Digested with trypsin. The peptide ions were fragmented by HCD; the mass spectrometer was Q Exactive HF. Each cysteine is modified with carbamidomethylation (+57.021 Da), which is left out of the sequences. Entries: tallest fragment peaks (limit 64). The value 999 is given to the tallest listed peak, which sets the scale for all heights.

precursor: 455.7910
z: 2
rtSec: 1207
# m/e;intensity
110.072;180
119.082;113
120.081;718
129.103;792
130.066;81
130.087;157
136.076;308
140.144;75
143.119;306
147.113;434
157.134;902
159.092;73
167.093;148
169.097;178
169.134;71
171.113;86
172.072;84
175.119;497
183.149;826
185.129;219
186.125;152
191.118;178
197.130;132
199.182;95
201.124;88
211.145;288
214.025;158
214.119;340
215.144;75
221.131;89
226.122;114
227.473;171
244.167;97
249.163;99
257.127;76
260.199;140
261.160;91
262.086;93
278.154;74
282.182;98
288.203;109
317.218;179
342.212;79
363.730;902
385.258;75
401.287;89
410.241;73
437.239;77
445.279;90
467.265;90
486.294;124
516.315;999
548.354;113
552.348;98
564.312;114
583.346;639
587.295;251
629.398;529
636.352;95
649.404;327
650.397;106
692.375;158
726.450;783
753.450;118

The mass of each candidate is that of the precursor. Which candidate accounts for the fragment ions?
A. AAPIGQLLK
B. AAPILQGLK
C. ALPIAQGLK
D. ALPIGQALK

Answer: C
Matching b and y ions: 3 for A, 4 for B, 10 for C and 8 for D.

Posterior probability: 0.99
Assigned peaks:
147.113  y1
260.199  y2
317.218  y3
445.279  y4
516.315  y5
629.398  y6
726.450  y7
363.730  y7++
185.129  b2
282.182  b3
129.103  y1-H2O
130.087  y1-NH3
157.134  a2
257.127  internal-AQG
410.241  internal-PIAQ
467.265  internal-PIAQG